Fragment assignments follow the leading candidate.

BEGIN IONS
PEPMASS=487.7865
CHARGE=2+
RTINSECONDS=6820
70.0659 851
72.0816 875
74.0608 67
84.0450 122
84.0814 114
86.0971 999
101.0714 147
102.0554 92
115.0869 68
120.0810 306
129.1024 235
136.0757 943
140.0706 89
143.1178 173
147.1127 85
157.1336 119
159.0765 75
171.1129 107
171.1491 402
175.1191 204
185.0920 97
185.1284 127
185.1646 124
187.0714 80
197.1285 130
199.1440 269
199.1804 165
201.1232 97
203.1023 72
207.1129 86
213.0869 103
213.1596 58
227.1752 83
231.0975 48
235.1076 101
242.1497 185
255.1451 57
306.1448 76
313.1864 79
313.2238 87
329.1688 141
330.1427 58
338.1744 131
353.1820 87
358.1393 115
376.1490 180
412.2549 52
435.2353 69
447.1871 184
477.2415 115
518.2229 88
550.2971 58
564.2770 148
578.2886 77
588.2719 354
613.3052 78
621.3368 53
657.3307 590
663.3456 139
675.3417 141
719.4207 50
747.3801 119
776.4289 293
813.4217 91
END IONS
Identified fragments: 175.1191: y1; 435.2353: y3; 564.2770: y4; 663.3456: y5; 776.4289: y6; 199.1440: b2; 255.1451: y2-NH3; 171.1491: a2; 185.1646: internal-VL-CO; 213.1596: internal-VL; 70.0659: imm(P); 72.0816: imm(V); 84.0450: imm(E-H2O); 86.0971: imm(L/I); 102.0554: imm(E); 136.0757: imm(Y)
Proposed peptides:
1. VVLVEYPR (firm)
Modifications: none | Chemical formula: C46H75N11O12 | Calculated monoisotopic mass: 973.5597 Da | Precursor mass error: -1.3 ppm | Share of listed intensity explained: 49% | Backbone bonds with an ion: 5 of 7 | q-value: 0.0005 | Precursor neutral mass: 973.558 Da | Order taken from the database: Y6-P7

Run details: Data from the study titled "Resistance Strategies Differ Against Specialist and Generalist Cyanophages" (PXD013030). The sample: organism: Synechococcus; treatment: cyanophage infection. Proteins were subjected to digestion with trypsin. The spectra come from Q Exactive, and fragmentation was by HCD.